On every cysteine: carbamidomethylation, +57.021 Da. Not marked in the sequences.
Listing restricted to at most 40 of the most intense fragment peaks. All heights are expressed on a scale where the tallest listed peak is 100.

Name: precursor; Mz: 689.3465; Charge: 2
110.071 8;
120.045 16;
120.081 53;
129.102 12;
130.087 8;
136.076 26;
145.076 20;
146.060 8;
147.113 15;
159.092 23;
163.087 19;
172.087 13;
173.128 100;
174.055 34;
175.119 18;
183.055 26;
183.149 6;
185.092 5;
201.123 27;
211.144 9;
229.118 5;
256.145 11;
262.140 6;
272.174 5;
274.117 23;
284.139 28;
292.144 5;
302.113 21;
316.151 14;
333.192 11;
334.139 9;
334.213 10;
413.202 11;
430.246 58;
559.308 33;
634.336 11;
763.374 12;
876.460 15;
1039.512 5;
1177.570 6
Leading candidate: SIDWLEGFPWK
Estimated confidence: confident, 99%
PTMs: none; Chemical formula: C68H92N14O17; Mass error: +1.4 ppm; Cleavages seen: 8 of 10; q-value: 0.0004; From protein: Heat shock protein (SFRICE036162.2, A0A2H1WQE6); Position in protein: 21-31; Taxon: Spodoptera frugiperda
What each peak is:
imm. F	120.081
y1-H2O	129.102
y1-NH3	130.087
y1	147.113
imm. W	159.092
a2	173.128
b2	201.123
int ID	229.118
int PW-CO	256.145
int DW-CO	274.117
int PW	284.139
int DW	302.113
b3	316.151
y2	333.192
int EGF	334.139
y3	430.246
y5	634.336
y6	763.374
y7	876.460
y9	1177.570

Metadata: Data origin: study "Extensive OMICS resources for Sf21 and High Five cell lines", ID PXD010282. The study's record names Spodoptera frugiperda and Trichoplusia ni. enzyme=trypsin. Processing: isotope clusters collapsed and converted to charge 1; other peaks left as measured.